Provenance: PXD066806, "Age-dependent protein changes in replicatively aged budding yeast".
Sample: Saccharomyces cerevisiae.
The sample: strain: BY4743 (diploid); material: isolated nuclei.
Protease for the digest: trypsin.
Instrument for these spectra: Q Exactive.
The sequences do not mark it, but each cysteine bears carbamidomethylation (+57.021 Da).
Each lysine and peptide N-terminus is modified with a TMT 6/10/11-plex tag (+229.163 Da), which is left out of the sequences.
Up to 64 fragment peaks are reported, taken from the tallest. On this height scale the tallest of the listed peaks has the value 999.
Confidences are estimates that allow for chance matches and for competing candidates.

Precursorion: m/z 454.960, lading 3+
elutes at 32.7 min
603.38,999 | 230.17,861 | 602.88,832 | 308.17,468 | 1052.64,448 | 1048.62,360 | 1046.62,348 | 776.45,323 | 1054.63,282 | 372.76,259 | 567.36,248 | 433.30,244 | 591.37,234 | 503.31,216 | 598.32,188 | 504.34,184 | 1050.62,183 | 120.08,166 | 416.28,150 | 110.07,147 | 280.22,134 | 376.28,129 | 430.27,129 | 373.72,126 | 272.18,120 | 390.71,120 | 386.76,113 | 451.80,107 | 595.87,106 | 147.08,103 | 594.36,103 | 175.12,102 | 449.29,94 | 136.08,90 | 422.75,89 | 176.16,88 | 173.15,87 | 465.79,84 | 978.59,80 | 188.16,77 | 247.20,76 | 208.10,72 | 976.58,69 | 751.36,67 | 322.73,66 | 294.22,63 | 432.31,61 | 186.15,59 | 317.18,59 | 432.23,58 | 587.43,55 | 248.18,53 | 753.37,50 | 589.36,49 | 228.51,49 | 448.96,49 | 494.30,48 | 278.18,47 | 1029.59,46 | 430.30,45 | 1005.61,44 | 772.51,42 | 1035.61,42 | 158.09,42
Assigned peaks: 376.28 (y(1)), 433.30 (y(2)), 504.34 (y(3)), 591.37 (y(4)), 776.45 (y(6)), 587.43 (b(1)), 294.22 (b(1)++), 322.73 (b(2)++), 772.51 (b(3)), 386.76 (b(3)++), 430.27 (b(4)++), 465.79 (b(5)++), 494.30 (b(6)++), 448.96 (parent-H2O+++), 449.29 (parent-NH3+++), 230.17 (tag ion)
Sequences that fit:
* KGQSAGK (0.99)
Modifications: only the fixed ones | Theoretical neutral mass: 1361.8599 Da | Matched intensity: 26% | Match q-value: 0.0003 | Observed mass: 1361.858 Da | Order not shown by the fragments: none